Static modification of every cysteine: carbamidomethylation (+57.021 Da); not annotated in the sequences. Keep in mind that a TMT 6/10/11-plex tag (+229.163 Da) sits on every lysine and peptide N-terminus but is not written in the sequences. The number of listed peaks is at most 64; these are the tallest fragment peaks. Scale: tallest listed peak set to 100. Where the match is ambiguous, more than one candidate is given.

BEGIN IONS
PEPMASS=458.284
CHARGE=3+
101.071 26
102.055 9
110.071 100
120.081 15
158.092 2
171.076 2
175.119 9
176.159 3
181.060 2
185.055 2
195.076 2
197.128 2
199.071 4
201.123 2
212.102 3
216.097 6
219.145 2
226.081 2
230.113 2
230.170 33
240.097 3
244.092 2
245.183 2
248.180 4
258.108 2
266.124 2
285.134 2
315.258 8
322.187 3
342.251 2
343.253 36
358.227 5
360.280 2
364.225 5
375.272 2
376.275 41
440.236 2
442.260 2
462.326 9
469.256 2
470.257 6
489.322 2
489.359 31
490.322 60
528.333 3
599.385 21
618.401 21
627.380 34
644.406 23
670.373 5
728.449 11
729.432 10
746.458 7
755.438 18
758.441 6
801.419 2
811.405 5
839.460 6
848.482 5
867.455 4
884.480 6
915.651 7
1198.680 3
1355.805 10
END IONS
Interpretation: LFHQELK (0.99)
Modifications: only the fixed ones
Calculated mass: 1371.8280 Da
Backbone bonds with an ion: 6 of 6
Protein: Serine palmitoyltransferase 1 (NEMVEDRAFT_v1g120739, A7SJP9)
Protein's organism: Nematostella vectensis
Stretches of unproven order: none
Identified fragments: imm(Q) (101.071) | imm(E) (102.055) | imm(H) (110.071) | imm(F) (120.081) | int. QE-CO (230.113) | tag ion (230.170) | int. QE-H2O (240.097) | y2²⁺ (245.183) | int. QE (258.108) | int. HQ (266.124) | int. FH (285.134) | a1 (315.258) | b1 (343.253) | y1 (376.275) | y5²⁺ (442.260) | a2 (462.326) | y2 (489.359) | b2 (490.322) | a3 (599.385) | y3 (618.401) | b3 (627.380) | y4-H2O (728.449) | y4-NH3 (729.432) | y4 (746.458) | b4 (755.438) | b5-NH3 (867.455) | b5 (884.480)

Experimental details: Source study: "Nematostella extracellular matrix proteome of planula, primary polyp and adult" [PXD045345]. Sample source (organism): Nematostella vectensis. Sample details: material: decellularized mesoglea (extracellular matrix). The peptides result from digestion with trypsin. The spectra were recorded on Q Exactive.